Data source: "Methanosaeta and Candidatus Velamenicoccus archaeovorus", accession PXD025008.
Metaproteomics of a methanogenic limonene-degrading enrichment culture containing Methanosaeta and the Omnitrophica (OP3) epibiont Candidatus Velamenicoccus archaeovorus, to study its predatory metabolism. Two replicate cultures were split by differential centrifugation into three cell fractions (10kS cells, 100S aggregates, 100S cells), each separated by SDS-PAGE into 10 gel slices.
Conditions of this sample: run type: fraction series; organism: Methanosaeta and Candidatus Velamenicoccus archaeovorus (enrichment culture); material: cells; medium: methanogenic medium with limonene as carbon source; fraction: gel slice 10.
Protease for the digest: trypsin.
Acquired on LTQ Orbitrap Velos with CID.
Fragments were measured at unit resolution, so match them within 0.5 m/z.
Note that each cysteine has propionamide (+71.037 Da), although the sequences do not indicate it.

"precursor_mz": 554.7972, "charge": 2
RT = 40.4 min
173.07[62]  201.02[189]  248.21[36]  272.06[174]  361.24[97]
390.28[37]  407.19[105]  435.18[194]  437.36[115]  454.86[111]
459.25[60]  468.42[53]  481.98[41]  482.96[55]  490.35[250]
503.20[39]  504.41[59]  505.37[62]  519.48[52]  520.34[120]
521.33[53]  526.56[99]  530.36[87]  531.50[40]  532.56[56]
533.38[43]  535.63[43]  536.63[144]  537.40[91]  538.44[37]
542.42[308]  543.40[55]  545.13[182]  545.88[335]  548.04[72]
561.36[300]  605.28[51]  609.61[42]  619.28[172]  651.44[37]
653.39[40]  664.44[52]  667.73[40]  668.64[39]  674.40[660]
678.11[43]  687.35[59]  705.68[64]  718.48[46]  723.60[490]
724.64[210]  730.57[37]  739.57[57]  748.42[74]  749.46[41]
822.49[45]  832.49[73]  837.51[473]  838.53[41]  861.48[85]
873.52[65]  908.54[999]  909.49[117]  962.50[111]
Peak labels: 908.54 -> y8, 674.40 -> y6, 837.51 -> y7, 545.88 -> p-H2O^2, 561.36 -> y5, 490.35 -> y4, 435.18 -> b4, 201.02 -> b2, 272.06 -> b3, 619.28 -> b6, 909.49 -> y8 isotope, 454.86 -> y8^2, 962.50 -> b9, 407.19 -> a4, 361.24 -> y3, 861.48 -> b8, 748.42 -> b7, 173.07 -> a2, 838.53 -> y7 isotope, 749.46 -> b7 isotope, 248.21 -> y2
Best match: AEAYIAELTK
Match probability: 0.99
Chemical formula: C50H81N11O17; Matched intensity: 57%; Neutral mass: 1107.580 Da